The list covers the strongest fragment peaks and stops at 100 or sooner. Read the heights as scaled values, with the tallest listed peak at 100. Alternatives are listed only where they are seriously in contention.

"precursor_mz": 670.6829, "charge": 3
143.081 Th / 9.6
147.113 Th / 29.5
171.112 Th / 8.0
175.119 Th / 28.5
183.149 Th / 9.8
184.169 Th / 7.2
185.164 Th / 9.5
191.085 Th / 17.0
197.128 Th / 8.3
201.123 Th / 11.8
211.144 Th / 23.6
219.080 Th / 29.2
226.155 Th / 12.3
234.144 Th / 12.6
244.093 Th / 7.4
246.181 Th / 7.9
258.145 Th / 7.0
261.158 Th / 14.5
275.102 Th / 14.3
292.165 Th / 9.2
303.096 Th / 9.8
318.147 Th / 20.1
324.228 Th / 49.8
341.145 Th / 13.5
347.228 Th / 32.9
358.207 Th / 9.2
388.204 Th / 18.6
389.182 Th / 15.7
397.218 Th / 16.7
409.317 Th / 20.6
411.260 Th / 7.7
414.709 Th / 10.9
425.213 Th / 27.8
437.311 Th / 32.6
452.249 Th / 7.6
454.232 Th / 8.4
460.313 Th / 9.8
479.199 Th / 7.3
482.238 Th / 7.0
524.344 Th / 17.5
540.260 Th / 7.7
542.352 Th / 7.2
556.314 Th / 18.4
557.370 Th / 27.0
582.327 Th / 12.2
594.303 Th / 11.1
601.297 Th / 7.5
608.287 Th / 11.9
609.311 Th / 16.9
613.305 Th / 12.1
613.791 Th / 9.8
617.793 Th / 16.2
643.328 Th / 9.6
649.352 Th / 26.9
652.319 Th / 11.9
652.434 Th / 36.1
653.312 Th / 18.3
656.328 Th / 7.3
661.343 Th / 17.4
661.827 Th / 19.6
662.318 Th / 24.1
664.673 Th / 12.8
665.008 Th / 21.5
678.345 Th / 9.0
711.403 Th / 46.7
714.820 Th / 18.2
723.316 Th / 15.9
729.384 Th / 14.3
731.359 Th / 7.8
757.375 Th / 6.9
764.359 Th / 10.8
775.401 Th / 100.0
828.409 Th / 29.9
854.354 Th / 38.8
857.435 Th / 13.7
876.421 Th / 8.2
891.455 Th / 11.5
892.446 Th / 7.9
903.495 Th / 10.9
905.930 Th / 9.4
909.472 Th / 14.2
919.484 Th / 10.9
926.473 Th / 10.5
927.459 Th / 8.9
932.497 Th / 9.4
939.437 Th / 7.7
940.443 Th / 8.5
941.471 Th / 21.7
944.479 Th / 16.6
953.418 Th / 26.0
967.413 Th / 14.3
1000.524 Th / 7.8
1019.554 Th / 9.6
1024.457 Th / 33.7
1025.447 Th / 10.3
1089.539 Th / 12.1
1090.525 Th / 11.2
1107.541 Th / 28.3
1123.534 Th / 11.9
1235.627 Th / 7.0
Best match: KPDQIFQSYKPGEVM(+15.99)VK, 99%
Modifications: oxidation on M15; Formula: C91H144N22O27S; Matched intensity: 31%; Bond coverage: 10 of 16; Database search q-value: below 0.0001
Peak labels:
y1 +K 147.113
y2 +V 246.181
y6 678.345
y7 +P 775.401
y7++ 388.204
y8 +K 903.495
y8++ 452.249
y16++ 941.471
b2 +KP 226.155
b5 +DQI 582.327
b6 +F 729.384
b8 +QS 944.479
b9 +Y 1107.541
b10 +K 1235.627
y7-CH4SO 711.403
y16-CH4SO++ 909.472
b8-H2O 926.473
b8-NH3 927.459
b9-H2O 1089.539
b9-NH3 1090.525
b10-H2O++ 609.311
precursor-CH4SO+++ 649.352
precursor-H2O+++ 664.673
precursor-NH3+++ 665.008
internal PDQ 341.145
internal PDQIF 601.297

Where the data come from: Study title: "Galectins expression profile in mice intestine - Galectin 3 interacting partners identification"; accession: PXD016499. Biological source: Mus musculus. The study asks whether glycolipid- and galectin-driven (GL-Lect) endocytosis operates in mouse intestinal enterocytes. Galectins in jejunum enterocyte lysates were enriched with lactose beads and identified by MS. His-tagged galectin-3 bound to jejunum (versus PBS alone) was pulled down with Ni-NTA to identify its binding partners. Sample conditions: strain: C57BL/6; material: jejunum enterocytes. Protein digestion was performed with trypsin. Acquired with HCD fragmentation.